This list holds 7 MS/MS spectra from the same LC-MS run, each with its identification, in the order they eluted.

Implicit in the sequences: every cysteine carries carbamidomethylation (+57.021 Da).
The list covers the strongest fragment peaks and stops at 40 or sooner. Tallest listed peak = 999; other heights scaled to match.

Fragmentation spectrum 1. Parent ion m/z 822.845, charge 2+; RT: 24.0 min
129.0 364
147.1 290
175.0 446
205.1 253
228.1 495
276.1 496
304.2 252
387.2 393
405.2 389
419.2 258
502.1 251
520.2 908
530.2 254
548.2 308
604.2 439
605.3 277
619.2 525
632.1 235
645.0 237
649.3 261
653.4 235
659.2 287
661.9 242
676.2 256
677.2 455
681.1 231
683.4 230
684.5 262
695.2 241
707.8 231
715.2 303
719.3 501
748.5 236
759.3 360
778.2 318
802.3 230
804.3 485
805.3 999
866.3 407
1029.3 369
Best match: LNEGSDYM[+15.9949]DGSNGAAK
Probability: 0.90
Bond coverage: 7 of 15
Labelled peaks: 129.0 is y1-H2O+, 147.1 is y1+, 228.1 is b2+, 530.2 is y6-NH3+, 604.2 is y7+, 645.0 is y13++, 719.3 is y8+, 866.3 is y9+, 1029.3 is y10+

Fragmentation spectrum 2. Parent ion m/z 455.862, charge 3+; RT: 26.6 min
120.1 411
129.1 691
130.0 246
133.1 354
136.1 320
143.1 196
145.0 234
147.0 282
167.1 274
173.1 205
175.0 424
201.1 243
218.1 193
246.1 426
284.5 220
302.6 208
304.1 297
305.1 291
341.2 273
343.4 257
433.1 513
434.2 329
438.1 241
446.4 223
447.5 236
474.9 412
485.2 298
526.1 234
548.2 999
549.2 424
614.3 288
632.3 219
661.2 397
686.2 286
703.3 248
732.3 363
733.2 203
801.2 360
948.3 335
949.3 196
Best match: SGCIFDCGQHGK
Probability: 0.99
Bond coverage: 7 of 11
Labelled peaks: 120.1 is imm. F, 129.1 is y1-H2O+, 145.0 is b2+, 147.0 is y1+, 341.2 is y3+, 343.4 is y6++, 474.9 is y8++, 526.1 is y5+, 686.2 is y6+, 801.2 is y7+, 948.3 is y8+, 949.3 is y8+ 13C

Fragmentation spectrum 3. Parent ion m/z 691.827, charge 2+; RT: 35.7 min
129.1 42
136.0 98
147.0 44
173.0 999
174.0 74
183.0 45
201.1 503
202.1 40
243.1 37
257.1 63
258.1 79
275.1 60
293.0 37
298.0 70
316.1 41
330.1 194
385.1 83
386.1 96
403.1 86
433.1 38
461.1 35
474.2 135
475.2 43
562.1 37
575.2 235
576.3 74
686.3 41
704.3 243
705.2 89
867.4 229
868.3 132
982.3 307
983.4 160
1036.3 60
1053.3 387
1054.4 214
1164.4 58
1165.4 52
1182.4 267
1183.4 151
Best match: SLEADYETAQQK
Probability: 0.99
Bond coverage: 10 of 11
Labelled peaks: 129.1 is y1-H2O+, 136.0 is imm. Y, 147.0 is y1+, 173.0 is a2+, 183.0 is b2-H2O+, 201.1 is b2+, 257.1 is y2-H2O+, 258.1 is y2-NH3+, 275.1 is y2+, 330.1 is b3+, 385.1 is y3-H2O+, 386.1 is y3-NH3+, 403.1 is y3+, 474.2 is y4+, 475.2 is y4+ 13C, 575.2 is y5+, 576.3 is y5+ 13C, 686.3 is y6-H2O+, 704.3 is y6+, 705.2 is y6+ 13C, 867.4 is y7+, 868.3 is y7+ 13C, 982.3 is y8+, 983.4 is y8+ 13C, 1036.3 is y9-NH3+, 1053.3 is y9+, 1054.4 is y9+ 13C, 1164.4 is y10-H2O+, 1182.4 is y10+, 1183.4 is y10+ 13C

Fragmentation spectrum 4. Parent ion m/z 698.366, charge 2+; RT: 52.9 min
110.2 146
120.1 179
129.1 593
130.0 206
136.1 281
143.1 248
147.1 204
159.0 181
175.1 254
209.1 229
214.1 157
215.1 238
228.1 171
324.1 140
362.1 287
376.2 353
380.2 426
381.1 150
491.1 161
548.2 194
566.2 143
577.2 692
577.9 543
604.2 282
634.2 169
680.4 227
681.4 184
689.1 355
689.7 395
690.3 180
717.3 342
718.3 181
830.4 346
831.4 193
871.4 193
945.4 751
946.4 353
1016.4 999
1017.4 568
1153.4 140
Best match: ELHADLLLDSNR
Probability: 0.99
Bond coverage: 9 of 11
Labelled peaks: 175.1 is y1+, 215.1 is a2+, 362.1 is b3-H2O+, 376.2 is y3+, 380.2 is b3+, 381.1 is b3+ 13C, 491.1 is y4+, 548.2 is b5-H2O+, 566.2 is b5+, 577.2 is y10++, 604.2 is y5+, 689.1 is p-H2O++, 717.3 is y6+, 718.3 is y6+ 13C, 830.4 is y7+, 831.4 is y7+ 13C, 945.4 is y8+, 946.4 is y8+ 13C, 1016.4 is y9+, 1017.4 is y9+ 13C, 1153.4 is y10+

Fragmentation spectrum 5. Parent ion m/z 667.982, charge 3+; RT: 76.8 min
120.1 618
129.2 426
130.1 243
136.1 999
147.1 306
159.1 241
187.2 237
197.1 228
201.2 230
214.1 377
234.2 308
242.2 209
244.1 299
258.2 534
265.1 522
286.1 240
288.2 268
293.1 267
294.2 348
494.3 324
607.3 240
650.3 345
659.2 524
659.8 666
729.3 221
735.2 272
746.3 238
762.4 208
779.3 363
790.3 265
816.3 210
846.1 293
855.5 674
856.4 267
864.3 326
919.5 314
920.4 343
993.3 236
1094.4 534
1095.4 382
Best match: YEDAESFLQEALEKDSK
Probability: 0.90
Bond coverage: 7 of 16
Labelled peaks: 120.1 is imm. F, 129.2 is y1-H2O+, 136.1 is imm. Y, 147.1 is y1+, 234.2 is y2+, 265.1 is a2+, 293.1 is b2+, 762.4 is y13++, 790.3 is y7+, 855.5 is y15++, 919.5 is y8+, 920.4 is y16++

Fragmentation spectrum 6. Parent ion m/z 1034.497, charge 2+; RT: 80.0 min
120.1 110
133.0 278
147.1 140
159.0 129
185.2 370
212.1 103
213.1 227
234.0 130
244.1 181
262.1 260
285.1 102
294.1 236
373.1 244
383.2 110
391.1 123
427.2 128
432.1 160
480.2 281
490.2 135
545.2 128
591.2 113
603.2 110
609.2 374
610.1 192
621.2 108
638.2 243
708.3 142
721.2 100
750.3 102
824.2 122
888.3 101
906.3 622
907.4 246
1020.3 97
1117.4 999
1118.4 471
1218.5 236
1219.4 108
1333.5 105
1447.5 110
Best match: LVCTFNDTPNPTVEWFK
Probability: 0.99
Bond coverage: 13 of 16
Labelled peaks: 120.1 is imm. F, 147.1 is y1+, 159.0 is imm. W, 185.2 is a2+, 213.1 is b2+, 294.1 is y2+, 373.1 is b3+, 480.2 is y3+, 591.2 is y4-H2O+, 603.2 is b5-H2O+, 609.2 is y4+, 610.1 is y4+ 13C, 621.2 is b5+, 708.3 is y5+, 888.3 is y7-H2O+, 906.3 is y7+, 907.4 is y7+ 13C, 1020.3 is y8+, 1117.4 is y9+, 1118.4 is y9+ 13C, 1218.5 is y10+, 1219.4 is y10+ 13C, 1333.5 is y11+, 1447.5 is y12+

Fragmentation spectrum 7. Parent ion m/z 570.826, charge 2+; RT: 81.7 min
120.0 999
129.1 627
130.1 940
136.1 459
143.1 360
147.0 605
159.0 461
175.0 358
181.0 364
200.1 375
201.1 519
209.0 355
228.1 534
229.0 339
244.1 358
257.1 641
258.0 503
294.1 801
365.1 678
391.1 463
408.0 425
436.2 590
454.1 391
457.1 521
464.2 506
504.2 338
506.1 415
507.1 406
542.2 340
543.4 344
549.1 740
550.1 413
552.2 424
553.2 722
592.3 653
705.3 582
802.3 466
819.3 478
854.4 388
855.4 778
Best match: [-17.0265]-QPLNIQVAFK
Probability: 0.99
Bond coverage: 7 of 9
Labelled peaks: 120.0 is imm. F, 147.0 is y1+, 181.0 is a2+, 209.0 is b2+, 294.1 is y2+ or a3+, 365.1 is y3+, 436.2 is b4+, 464.2 is y4+, 549.1 is b5+, 592.3 is y5+, 705.3 is y6+, 819.3 is y7+

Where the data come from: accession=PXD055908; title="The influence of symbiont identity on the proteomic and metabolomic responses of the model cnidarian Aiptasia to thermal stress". The biological material was derived from Exaiptasia diaphana. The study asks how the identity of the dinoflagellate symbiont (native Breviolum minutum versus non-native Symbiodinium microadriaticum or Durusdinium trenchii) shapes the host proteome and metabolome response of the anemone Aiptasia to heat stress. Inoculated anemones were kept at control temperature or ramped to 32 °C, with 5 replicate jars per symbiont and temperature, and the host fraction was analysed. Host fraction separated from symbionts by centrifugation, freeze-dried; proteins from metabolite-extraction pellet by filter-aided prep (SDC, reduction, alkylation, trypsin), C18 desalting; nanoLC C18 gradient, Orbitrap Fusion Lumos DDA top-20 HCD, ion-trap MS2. Proteolysis was carried out with trypsin. Instrument: Orbitrap Fusion Lumos (fragmentation by HCD). Fragment masses are of low resolution, good to about 0.5 m/z.